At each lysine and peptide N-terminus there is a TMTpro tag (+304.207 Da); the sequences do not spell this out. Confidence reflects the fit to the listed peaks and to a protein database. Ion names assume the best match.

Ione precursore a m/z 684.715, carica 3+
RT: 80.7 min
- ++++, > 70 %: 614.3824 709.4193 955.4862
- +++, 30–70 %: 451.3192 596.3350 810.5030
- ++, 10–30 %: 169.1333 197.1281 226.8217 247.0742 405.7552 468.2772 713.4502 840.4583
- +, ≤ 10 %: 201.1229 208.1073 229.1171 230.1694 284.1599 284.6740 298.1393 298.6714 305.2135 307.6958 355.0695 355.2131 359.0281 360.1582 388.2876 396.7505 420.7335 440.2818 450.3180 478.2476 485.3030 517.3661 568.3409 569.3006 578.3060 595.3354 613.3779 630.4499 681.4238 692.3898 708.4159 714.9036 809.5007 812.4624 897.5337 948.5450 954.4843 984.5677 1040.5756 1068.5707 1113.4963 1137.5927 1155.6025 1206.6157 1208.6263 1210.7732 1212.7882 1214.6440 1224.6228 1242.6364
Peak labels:
451.3192	y1
614.3824	y2
307.6958	y2++
713.4502	y3
810.5030	y4
405.7552	y4++
897.5337	y5
984.5677	y6
468.2772	b1
596.3350	b2
709.4193	b3
840.4583	b4
955.4862	b5
1068.5707	b6
1155.6025	b7
1242.6364	b8
692.3898	b3-NH3
1137.5927	b7-H2O
1224.6228	b8-H2O
440.2818	a1
568.3409	a2
681.4238	a3
812.4624	a4
1040.5756	a6
1214.6440	a8
169.1333	internal PV-CO
197.1281	internal PV
201.1229	internal LS
229.1171	internal DL
247.0742	internal MD
284.1599	internal SPV
360.1582	internal LMD
305.2135	cleaved tag
Potential peptides: {"YQLMDLSSPVYK": "99%"}
Modified residues: only the fixed ones; Chemical formula: C82[13C]14H152N16[15N]4O26S; Monoisotopic mass: 2051.1258 Da; Matched intensity: 85%; Backbone bonds with an ion: 11 of 11; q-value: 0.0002; Protein: Uncharacterized protein (Bd1662, Q6MMG9); Location: 62-73; Taxon: Bdellovibrio bacteriovorus; Neutral mass: 2051.123 Da; Residues the ladder does not order: none

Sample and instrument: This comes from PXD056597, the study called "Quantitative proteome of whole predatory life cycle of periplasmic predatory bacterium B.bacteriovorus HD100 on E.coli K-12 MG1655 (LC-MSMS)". The biological source of the sample is Bdellovibrio bacteriovorus HD100. Experimental condition: strain: HD100 and K-12 MG1655; material: cell pellet; genotype: wild type; medium: Ca/HEPES buffer. The proteins had been digested by trypsin. For these measurements the instrument was Orbitrap Fusion Lumos.